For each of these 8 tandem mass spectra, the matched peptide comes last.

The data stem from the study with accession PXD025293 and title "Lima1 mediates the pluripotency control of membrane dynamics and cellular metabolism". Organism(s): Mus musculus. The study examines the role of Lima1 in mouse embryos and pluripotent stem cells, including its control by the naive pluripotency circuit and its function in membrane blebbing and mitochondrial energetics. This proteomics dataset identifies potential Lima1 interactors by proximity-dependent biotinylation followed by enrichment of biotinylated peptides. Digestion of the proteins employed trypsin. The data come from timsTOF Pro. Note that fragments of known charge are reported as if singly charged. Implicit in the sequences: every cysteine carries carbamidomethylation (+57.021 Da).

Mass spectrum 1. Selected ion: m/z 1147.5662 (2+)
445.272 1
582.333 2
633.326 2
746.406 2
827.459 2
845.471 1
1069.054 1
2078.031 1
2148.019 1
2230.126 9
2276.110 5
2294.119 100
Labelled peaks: y4 at 445.272, y5 +H at 582.333, b6 at 633.326, b7 +L at 746.406, b8 +V at 845.471, b18 at 2148.019, b8-H2O at 827.459, p at 2294.119
Peptide candidates:
* FATLAELVQYYM[+15.9949]EHHGQLK (90%)
Calculated monoisotopic mass: 2293.1201 Da
Mass error: -1.0 ppm

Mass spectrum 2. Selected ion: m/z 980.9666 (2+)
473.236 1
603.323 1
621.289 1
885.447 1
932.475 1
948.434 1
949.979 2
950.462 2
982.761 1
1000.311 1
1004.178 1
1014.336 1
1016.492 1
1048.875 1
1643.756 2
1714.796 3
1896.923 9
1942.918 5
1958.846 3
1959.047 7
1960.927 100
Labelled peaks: y3 +YYK at 473.236, y7 at 932.475, y12 at 1643.756, y13 +A at 1714.796, p at 1960.927
Peptide candidates:
* FVATM[+15.9949]YHYLQFAYYK (90%)
Calculated monoisotopic mass: 1959.9229 Da
Mass error: -2.2 ppm

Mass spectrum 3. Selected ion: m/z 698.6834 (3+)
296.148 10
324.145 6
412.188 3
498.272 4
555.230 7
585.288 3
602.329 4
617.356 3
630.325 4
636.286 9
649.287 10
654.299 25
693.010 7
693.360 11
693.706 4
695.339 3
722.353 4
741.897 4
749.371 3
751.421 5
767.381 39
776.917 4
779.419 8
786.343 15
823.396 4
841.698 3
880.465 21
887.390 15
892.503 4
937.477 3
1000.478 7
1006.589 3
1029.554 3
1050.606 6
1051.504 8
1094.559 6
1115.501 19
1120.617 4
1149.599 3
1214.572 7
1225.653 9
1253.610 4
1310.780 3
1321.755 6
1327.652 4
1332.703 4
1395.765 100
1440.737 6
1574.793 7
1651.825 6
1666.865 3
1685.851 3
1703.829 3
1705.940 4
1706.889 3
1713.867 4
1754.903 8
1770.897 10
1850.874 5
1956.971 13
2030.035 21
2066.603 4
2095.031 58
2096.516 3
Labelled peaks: y5 at 649.287, y6 +H at 786.343, y7 +T at 887.390, y8 +L at 1000.478, y9 +D at 1115.501, y10 +V at 1214.572, y11 +L at 1327.652, y12 +L at 1440.737, y15 +SSV at 1713.867, y16 +G at 1770.897, y17 +W at 1956.971, b2 +HW at 324.145, b5 +GSS at 555.230, b6 +V at 654.299, b7 +L at 767.381, b8 +L at 880.465, b10 +VD at 1094.559, b14 at 1574.793, b15 +E at 1703.829, b16 +M[+15.9949] at 1850.874, y5-CH4SO at 585.288, y7-CH4SO at 823.396, y9-CH4SO at 1051.504, y16-CH4SO at 1706.889, b6-H2O at 636.286, b7-H2O at 749.371, a2 at 296.148, p-NH3^3+ at 693.010
Peptide candidates:
* HWGSSVLLVDLTHEEM[+15.9949]PK (99%)
Calculated monoisotopic mass: 2093.0252 Da
Mass error: +1.5 ppm

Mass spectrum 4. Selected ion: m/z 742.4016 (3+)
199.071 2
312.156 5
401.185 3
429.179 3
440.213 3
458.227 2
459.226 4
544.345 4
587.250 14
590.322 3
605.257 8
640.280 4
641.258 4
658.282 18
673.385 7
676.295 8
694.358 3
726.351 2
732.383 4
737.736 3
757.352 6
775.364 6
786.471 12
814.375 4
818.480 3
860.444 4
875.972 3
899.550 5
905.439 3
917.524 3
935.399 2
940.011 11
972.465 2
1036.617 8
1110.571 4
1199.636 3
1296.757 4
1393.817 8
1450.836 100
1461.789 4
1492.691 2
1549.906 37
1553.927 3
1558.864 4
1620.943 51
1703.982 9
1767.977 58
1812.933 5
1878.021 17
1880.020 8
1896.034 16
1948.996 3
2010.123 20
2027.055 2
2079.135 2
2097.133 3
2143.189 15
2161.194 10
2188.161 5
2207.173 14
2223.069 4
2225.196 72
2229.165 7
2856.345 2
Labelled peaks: y5 at 544.345, y6 +E at 673.385, y7 +L at 786.471, y8 +I at 899.550, y9 +H at 1036.617, y11 +FL at 1296.757, y12 +P at 1393.817, y13 +G at 1450.836, y14 +V at 1549.906, y15 +A at 1620.943, y16 +M[+15.9949] at 1767.977, y17 +Q at 1896.034, b4 at 458.227, b5 +M[+15.9949] at 605.257, b6 +A at 676.295, b7 +V at 775.364, y16-CH4SO at 1703.982, y16-NH3^2+ at 875.972, y17-H2O at 1878.021, y17-NH3^2+ at 940.011, b2-H2O at 199.071, b3-H2O at 312.156, b4-H2O at 440.213, b5-H2O at 587.250, b6-H2O at 658.282, b7-H2O at 757.352, b8-H2O at 814.375, p at 2225.196
Peptide candidates:
* ESIQM[+15.9949]AVGPFLHILEGNLLK (99%)
Calculated monoisotopic mass: 2224.1926 Da
Mass error: -4.3 ppm

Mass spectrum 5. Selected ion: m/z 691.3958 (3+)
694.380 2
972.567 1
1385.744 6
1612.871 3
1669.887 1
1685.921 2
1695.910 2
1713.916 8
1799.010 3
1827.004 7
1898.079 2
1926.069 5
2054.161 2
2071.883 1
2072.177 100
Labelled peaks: y10 at 972.567, b11 at 1385.744, b14 +IGG at 1612.871, b15 +T at 1713.916, b16 +L at 1827.004, b17 +V at 1926.069, y17-H2O at 1898.079, b15-H2O at 1695.910, a15 at 1685.921, a16 at 1799.010, p at 2072.177
Peptide candidates:
* RRPLFPWFGLDIGGTLVK (90%)
Calculated monoisotopic mass: 2071.1731 Da
Mass error: -3.6 ppm

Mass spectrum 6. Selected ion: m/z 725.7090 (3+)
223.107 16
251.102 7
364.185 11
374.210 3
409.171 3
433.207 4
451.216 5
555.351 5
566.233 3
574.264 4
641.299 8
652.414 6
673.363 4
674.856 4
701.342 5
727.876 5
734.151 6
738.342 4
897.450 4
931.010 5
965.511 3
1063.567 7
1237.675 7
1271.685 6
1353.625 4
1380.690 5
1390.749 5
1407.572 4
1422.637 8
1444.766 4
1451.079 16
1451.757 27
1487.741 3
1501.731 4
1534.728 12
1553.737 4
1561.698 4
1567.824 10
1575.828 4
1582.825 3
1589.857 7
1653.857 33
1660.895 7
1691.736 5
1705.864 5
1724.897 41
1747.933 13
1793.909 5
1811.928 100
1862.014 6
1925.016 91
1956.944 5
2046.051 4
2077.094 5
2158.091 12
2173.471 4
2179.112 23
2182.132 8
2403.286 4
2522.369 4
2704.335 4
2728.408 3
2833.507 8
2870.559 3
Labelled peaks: y11 at 1237.675, y15 at 1653.857, y16 +A at 1724.897, y17 +S at 1811.928, y18 +L at 1925.016, b2 +SY at 251.102, b3 +L at 364.185, b4 +S at 451.216, y12-H2O^2+ at 674.856, y15-CH4SO at 1589.857, y16-CH4SO at 1660.895, y17-CH4SO at 1747.933, y17-H2O at 1793.909, b4-H2O at 433.207, a2 at 223.107
Peptide candidates:
* SYLSASLSEHHM[+15.9949]ATLASIIK (90%)
Calculated monoisotopic mass: 2174.1042 Da
Mass error: +0.5 ppm

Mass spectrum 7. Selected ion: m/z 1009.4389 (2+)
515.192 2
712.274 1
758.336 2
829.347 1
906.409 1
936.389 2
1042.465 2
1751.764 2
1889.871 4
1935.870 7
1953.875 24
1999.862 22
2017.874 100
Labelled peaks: y6 at 758.336, y8 +HF at 1042.465, y14 at 1751.764, b4 at 515.192, b7 +TNV at 829.347, b15^2+ at 936.389, b6-H2O at 712.274, p at 2017.874
Peptide candidates:
* EHM[+15.9949]TTNVFHFTFM[+15.9949]SEK (90%)
Calculated monoisotopic mass: 2016.8710 Da
Mass error: -3.8 ppm

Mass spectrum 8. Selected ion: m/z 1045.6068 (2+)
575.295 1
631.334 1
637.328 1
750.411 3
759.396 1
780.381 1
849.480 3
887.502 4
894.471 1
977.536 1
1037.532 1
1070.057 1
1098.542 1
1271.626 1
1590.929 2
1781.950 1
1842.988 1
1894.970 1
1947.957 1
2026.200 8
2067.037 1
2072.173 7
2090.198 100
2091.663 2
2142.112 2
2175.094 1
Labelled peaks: y8 at 887.502, y14 at 1590.929, b6 at 637.328, b7 +L at 750.411, b8 +V at 849.480, b9 +Q at 977.536, p at 2090.198
Peptide candidates:
* EVLASHLVQLIPILVNGM[+15.9949]K (90%)
Calculated monoisotopic mass: 2089.1969 Da
Mass error: +1.0 ppm